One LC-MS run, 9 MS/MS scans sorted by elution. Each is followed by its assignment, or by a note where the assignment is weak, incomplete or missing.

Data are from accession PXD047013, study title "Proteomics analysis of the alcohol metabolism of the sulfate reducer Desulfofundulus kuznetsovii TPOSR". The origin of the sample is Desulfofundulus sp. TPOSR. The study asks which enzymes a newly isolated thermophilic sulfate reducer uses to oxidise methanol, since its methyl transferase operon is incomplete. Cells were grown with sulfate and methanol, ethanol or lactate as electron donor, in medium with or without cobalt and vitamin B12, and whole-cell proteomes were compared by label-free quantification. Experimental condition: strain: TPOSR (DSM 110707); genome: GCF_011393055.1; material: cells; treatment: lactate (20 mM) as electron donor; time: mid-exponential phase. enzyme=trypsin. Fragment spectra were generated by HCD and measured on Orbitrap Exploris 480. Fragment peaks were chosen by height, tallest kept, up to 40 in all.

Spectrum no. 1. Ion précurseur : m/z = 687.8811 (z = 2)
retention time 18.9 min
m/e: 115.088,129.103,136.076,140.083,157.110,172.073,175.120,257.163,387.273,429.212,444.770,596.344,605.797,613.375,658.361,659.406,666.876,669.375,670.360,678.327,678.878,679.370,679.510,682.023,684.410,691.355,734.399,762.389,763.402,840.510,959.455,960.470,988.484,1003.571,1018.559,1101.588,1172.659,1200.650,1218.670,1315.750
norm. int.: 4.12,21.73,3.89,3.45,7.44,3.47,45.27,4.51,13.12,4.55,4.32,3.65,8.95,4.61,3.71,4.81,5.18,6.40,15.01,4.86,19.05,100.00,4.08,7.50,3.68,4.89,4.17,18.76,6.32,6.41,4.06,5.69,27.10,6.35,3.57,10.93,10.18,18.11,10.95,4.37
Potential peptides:
1. RSQYGVAPELVR | 0.99
Explained intensity: 72%
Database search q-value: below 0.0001
Explained peaks:
136.076	imm Y
157.110	y(1)-H2O
175.120	y(1)
257.163	y(2)-NH3
387.273	y(3)
596.344	y(5)-NH3
613.375	y(5)
678.878	p-H2O 2+
679.370	p-NH3 2+
684.410	y(6)
691.355	b(6)
734.399	a(7)
762.389	b(7)
840.510	y(8)
988.484	b(9)
1003.571	y(9)
1101.588	b(10)
1172.659	a(11)
1200.650	b(11)
1218.670	y(11)

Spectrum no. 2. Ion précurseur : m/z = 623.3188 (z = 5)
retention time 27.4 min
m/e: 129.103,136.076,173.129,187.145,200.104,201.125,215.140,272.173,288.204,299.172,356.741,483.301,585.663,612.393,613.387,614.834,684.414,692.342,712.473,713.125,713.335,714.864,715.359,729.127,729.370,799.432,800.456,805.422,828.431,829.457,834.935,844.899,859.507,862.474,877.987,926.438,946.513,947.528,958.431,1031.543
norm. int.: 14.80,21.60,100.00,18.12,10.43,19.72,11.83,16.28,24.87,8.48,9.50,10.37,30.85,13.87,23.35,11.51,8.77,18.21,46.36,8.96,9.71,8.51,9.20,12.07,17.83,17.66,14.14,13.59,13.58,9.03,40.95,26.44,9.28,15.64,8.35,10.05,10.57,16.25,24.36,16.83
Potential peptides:
1. SLGPFEPHRLHLDEMEYTTM[Oxidation]PQVLKK | 0.50
2. SLGPFEPHRLHLDEM[Oxidation]EYTTMPQVLKK | 0.10
The doubt is over which residue is modified.
Explained peaks for the first candidate:
129.103	y(1)-H2O
136.076	imm Y
173.129	a(2)
201.125	b(2)
356.741	y(6) 2+
712.473	y(6)
859.507	y(7)

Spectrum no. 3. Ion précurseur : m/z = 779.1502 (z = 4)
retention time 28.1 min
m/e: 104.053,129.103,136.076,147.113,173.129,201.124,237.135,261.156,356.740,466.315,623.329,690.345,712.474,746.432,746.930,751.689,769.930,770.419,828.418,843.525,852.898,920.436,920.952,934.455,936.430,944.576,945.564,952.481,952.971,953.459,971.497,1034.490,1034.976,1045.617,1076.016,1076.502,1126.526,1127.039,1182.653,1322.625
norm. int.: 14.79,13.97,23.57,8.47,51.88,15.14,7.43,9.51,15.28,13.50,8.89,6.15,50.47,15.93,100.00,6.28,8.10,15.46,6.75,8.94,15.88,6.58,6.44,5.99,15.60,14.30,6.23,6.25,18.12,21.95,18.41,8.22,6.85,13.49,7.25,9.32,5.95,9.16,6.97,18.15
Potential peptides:
1. SLGPFEPHRLHLDEM[Oxidation]EYTTMPQVLKK isolated at M+1 | 0.90
Explained intensity: 50%
Explained peaks:
104.053	imm M
129.103	y(1)-H2O
136.076	imm Y
147.113	y(1)
173.129	a(2)
201.124	b(2)
356.740	y(6) 2+
712.474	y(6)
843.525	y(7)
944.576	y(8)
952.481	y(23) 3+
952.971	b(16) 2+
971.497	y(24) 3+
1034.490	b(17) 2+
1045.617	y(9)
1076.016	b(18)-H2O 2+
1076.502	b(18)-NH3 2+
1126.526	b(19)-H2O 2+
1127.039	b(19)-NH3 2+

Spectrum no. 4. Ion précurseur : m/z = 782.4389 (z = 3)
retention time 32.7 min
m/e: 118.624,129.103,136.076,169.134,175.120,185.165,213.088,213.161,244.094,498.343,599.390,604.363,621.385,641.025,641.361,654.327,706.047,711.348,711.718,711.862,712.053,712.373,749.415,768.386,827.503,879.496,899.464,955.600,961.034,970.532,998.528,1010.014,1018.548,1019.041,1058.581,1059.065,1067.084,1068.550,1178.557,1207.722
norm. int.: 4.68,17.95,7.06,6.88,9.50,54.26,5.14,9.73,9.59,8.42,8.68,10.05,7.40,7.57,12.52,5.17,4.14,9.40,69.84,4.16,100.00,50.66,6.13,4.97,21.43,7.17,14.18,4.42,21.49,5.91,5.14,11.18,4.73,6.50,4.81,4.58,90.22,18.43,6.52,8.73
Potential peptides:
1. VIPDYPREGISYKDITPLLR | 0.90
Explained intensity: 64%
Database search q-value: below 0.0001
Explained peaks:
136.076	imm Y
175.120	y(1)
185.165	a(2)
213.161	b(2)
498.343	y(4)
599.390	y(5)
711.718	y(18) 3+
712.053	y(18) 3+ M+1
749.415	y(19) 3+
827.503	y(7)
879.496	y(15) 2+
955.600	y(8)
961.034	y(16) 2+
1018.548	y(17) 2+
1019.041	y(17) 2+ M+1
1067.084	y(18) 2+

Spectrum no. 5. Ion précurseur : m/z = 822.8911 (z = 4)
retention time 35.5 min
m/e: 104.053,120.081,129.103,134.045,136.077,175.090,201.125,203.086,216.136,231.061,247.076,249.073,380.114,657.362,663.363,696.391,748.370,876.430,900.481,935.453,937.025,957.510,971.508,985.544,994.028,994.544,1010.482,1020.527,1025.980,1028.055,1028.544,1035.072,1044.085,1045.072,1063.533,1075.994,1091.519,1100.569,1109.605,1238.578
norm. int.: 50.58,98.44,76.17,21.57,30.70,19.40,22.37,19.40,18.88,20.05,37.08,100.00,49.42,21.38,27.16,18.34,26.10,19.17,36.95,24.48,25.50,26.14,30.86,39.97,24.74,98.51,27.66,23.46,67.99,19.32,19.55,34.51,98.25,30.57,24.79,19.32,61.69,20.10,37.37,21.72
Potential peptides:
1. AYREEVQSGAFPGPEHGFDM[Oxidation]SEEVLSKLY | 0.60
Explained peaks:
104.053	imm M
120.081	imm F
136.077	imm Y
748.370	b(6)
876.430	b(7)
1025.980	y(18) 2+
1091.519	b(10)
1238.578	b(11)

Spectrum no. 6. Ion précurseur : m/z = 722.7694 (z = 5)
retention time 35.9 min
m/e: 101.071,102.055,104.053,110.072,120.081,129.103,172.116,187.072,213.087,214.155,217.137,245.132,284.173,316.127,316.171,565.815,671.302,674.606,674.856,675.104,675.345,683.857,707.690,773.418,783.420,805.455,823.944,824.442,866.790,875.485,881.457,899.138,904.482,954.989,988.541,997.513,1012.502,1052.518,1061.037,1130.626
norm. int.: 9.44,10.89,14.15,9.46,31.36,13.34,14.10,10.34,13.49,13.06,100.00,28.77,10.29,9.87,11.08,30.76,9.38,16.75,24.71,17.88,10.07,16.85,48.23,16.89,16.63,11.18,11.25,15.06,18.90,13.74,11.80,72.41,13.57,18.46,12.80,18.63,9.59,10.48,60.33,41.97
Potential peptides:
1. QIQGDEPFPPAWHISVELAQPLRYGENPHQR | 0.60
Explained peaks:
101.071	a(1)
102.055	imm E
110.072	imm H
120.081	imm F
214.155	a(2)
671.302	b(6)
674.856	y(11)-H2O 2+
675.345	y(11)-NH3 2+
683.857	y(11) 2+
866.790	y(22) 3+
899.138	y(23) 3+
997.513	y(17) 2+

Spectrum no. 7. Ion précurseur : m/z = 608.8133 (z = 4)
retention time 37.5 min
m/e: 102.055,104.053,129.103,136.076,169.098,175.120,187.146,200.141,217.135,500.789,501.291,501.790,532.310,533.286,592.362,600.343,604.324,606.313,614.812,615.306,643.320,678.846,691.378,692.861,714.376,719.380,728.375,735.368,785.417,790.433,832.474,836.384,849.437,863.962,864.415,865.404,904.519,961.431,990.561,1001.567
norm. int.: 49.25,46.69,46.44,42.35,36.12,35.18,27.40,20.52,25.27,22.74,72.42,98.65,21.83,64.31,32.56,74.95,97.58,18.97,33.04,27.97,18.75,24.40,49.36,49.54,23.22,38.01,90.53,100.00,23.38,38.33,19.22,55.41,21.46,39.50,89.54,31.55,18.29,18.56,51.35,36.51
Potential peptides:
1. AGTKAGNKGWDAAVGAIEMANLMR | 0.90
Explained intensity: 40%
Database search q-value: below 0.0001
Explained peaks:
102.055	imm E
104.053	imm M
175.120	y(1)
533.286	y(4)
604.324	y(5)
614.812	b(13) 2+
692.861	b(15) 2+
728.375	b(16) 2+
735.368	y(6)
785.417	b(9)
849.437	b(18) 2+
864.415	y(7)

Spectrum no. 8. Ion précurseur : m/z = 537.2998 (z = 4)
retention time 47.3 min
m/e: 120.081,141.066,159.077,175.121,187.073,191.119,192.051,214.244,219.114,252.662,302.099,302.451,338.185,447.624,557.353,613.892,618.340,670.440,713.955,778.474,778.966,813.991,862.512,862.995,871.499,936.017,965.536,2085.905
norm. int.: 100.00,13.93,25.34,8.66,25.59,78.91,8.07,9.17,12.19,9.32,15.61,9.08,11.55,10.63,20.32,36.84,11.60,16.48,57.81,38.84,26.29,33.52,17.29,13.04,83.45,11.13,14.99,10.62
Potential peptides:
1. AFGEDAESLLLRWKELIR | 0.99
Explained intensity: 81%
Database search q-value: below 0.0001
Explained peaks:
120.081	imm F
159.077	internal-GE-CO
175.121	y(1)
187.073	internal-GE
191.119	a(2)
219.114	b(2)
302.099	internal-GED
557.353	y(8) 2+
613.892	y(9) 2+
670.440	y(10) 2+
713.955	y(11) 2+
778.474	y(12) 2+
813.991	y(13) 2+
862.512	y(14)-H2O 2+
862.995	y(14)-NH3 2+
871.499	y(14) 2+
936.017	y(15) 2+

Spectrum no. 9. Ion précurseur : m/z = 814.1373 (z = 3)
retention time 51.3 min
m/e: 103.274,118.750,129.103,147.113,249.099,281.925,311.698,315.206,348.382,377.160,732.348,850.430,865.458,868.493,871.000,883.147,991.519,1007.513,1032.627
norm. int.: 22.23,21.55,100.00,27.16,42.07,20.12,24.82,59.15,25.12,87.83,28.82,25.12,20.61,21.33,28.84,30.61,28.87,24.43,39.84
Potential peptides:
1. [Gln->pyro-Glu]-QHQPIITTSQLVEIIKEAIPAK | 0.60
Explained peaks:
129.103	y(1)-H2O
147.113	y(1)
249.099	b(2)
315.206	y(3)
377.160	b(3)
1032.627	y(19) 2+